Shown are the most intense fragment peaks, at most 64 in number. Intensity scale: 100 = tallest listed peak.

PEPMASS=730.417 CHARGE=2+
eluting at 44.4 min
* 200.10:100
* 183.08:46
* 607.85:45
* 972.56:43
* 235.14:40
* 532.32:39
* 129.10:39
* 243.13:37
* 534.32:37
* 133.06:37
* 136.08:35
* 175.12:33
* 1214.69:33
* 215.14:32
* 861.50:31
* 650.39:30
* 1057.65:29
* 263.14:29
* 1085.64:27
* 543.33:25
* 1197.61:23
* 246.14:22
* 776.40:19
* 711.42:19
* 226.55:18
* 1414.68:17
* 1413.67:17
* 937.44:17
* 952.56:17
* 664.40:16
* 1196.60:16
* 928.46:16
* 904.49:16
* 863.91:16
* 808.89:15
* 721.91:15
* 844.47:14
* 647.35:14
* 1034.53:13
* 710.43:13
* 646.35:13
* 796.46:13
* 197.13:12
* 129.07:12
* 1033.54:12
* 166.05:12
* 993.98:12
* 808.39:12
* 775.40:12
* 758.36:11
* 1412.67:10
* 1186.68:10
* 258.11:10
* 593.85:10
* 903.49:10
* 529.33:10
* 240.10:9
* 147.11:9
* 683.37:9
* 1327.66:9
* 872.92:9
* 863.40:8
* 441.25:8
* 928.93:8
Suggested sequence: VYLRPGTGKIEIN - 0.99
Monoisotopic mass: 1458.8195 Da; Matched intensity: 36%; Species: Fervidobacterium pennivorans; Measured neutral mass: 1458.819 Da; Termini: one end was not made by the enzyme; Stretches of unproven order: V1-Y2, L3-R4, P5-G8
Ion assignments: {"133.06": "y1", "136.08": "Imm-Y", "235.14": "a2", "246.14": "y2", "263.14": "b2", "441.25": "int PGTGK", "532.32": "b4", "534.32": "b10-H2O^2", "543.33": "b10^2", "607.85": "b11^2", "721.91": "p-NH3^2", "844.47": "b8", "972.56": "b9", "1057.65": "a10", "1085.64": "b10", "1186.68": "a11", "1214.69": "b11"}

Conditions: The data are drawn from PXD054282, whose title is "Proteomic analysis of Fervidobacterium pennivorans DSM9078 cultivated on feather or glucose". Taxon: Fervidobacterium pennivorans DSM 9078. Conditions of this sample: strain: DSM 9078; genome: CP003260. The proteins underwent trypsin digestion. The instrument used was Orbitrap Exploris 480.